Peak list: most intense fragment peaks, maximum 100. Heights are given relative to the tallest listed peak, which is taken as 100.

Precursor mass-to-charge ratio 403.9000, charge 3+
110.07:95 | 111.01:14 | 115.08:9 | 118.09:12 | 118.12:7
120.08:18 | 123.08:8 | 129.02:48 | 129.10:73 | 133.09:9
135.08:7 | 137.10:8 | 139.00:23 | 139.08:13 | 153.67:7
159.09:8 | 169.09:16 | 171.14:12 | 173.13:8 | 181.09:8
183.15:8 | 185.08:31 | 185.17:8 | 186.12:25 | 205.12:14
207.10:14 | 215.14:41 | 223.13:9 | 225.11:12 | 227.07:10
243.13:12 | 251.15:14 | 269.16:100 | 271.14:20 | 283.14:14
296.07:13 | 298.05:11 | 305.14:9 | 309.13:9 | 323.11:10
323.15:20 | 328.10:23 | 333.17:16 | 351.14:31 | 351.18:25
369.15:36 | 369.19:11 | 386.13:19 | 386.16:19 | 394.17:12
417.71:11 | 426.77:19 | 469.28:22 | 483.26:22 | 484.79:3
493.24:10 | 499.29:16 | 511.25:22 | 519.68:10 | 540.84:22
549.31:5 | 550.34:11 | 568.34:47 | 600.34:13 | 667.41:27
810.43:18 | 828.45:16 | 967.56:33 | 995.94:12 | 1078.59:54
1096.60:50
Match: IEDGKVVTVHL (confident)
PTMs: none; Chemical formula: C54H92N14O17; Calculated mass: 1208.6765 Da; Precursor mass error: +1.4 ppm; Intensity explained: 36%; Bonds covered: 8 of 10; Protein: Nuclear migration protein nudC (NUDC, Q9Y266); Residues: 235-245; Residues the ladder does not order: G4-K5, T8-V9
Peak assignments:
mz,ion
110.07,immonium H
215.14,a(2)
243.13,b(2)
251.15,y(2)-H2O
269.16,y(2)
426.77,y(8)^2
469.28,y(4)
550.34,y(5)-H2O
568.34,y(5)
667.41,y(6)
967.56,y(9)
1078.59,b(10)
1096.60,y(10)

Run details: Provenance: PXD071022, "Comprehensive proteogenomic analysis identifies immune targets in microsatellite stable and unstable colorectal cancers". Species sampled: Homo sapiens. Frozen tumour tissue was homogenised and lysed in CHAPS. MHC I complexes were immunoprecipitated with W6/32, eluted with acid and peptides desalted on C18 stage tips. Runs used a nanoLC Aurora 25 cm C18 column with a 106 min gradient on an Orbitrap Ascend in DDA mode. The spectra come from peptides that were not subjected to protease digestion. Measured on Orbitrap Ascend.